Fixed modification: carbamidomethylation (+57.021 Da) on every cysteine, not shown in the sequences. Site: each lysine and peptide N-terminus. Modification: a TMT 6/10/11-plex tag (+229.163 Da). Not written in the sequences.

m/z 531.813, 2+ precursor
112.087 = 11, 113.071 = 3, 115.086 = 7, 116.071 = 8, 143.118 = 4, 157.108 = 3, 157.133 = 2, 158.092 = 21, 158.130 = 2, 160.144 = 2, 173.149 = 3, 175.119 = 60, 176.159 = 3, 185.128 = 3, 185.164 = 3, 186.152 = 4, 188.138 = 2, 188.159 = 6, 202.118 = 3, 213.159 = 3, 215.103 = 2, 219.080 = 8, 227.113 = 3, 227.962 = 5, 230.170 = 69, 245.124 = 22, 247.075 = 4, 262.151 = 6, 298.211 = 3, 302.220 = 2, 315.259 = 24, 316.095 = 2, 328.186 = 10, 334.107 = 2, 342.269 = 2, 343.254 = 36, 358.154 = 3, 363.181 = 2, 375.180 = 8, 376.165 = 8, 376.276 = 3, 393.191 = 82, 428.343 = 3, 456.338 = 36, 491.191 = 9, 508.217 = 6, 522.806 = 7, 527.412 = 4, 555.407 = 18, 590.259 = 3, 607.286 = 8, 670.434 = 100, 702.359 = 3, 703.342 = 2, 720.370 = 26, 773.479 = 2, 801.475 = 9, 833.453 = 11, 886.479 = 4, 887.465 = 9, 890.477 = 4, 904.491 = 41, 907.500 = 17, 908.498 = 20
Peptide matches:
1) ILVDMSR - 99%
Theoretical neutral mass: 1061.6106 Da
Intensity explained: 78%
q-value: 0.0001
Species: Drosophila melanogaster
Measured neutral mass: 1061.611 Da
Peak labels:
- R-17 immonium, 112.087
- y1-18, 157.108
- y1-17, 158.092
- y1, 175.119
- int. LV-28, 185.164
- int. LV, 213.159
- int. VD, 215.103
- int. MS, 219.080
- cleaved tag, 230.170
- y2-17, 245.124
- int. DM, 247.075
- y2, 262.151
- a1, 315.259
- int. DMS-18, 316.095
- int. LVD, 328.186
- int. DMS, 334.107
- b1, 343.254
- y3-18, 375.180
- y3-17, 376.165
- y3, 393.191
- a2, 428.343
- b2, 456.338
- y4-17, 491.191
- y4, 508.217
- precursor-18^2, 522.806
- a3, 527.412
- b3, 555.407
- y5-17, 590.259
- y5, 607.286
- b4, 670.434
- y6-18, 702.359
- y6-17, 703.342
- y6, 720.370
- a5, 773.479
- b5, 801.475

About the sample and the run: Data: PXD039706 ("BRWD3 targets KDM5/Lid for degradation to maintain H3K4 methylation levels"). The sample is from Drosophila melanogaster. Sample conditions: material: embryos; time: 18-24 h after egg laying; extract: anti-HA immunoprecipitation; mixed conditions: BRWD3-HA IP and Oregon-R control IP, 3 replicates each. Peptides were produced with trypsin as the protease. The fragmentation method was HCD, and the measurements were made on Orbitrap Fusion.